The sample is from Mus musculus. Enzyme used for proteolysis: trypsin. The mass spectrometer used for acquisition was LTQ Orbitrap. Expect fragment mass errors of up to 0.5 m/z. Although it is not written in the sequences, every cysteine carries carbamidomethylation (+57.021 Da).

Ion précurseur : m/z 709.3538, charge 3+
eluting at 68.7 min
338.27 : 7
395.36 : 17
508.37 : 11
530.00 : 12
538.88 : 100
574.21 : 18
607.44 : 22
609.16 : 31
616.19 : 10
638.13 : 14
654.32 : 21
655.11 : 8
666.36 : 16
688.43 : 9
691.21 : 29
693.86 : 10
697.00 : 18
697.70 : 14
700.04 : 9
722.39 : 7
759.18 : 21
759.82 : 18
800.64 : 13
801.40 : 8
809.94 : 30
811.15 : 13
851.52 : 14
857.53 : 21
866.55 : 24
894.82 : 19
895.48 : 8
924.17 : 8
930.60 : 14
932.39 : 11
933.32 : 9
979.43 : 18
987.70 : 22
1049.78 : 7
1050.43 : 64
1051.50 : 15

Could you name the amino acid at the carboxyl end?
Residue: lysine (K).

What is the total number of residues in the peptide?
19 amino acid residues.

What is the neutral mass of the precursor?
Using (m/z − 1.00728) × 3, the mass is 2125.040 Da.

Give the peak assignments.
338.27 [y(3)], 395.36 [y(4)], 508.37 [y(5)], 609.16 [y(6)], 722.39 [y(7)], 851.52 [y(8)], 538.88 [y(10)^2+], 1050.43 [b(9)], 759.82 [b(13)^2+], 809.94 [b(14)^2+], 866.55 [b(15)^2+], 894.82 [b(16)^2+], 930.60 [b(17)^2+], 987.70 [b(18)^2+], 693.86 [b(12)-18^2+], 857.53 [b(15)-18^2+], 574.21 [b(10)^2+ or y(11)^2+], 979.43 [b(8) or y(9)], 1051.50 [b(9) M+1]

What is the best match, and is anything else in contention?
* LFSSHDYEAPQEITLGANK(+6.02) [0.99]

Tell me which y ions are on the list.
y3, y4, y5, y6, y7, y8 and y10.

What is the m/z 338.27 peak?
At m/z 338.27 the ion is y(3), which denotes the last 3 residues (ANK), charge 1+.

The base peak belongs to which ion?
It is y(10)^2+ at m/z 538.88: the last 10 residues (PQEITLGANK), charge 2+.

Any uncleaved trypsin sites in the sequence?
None present.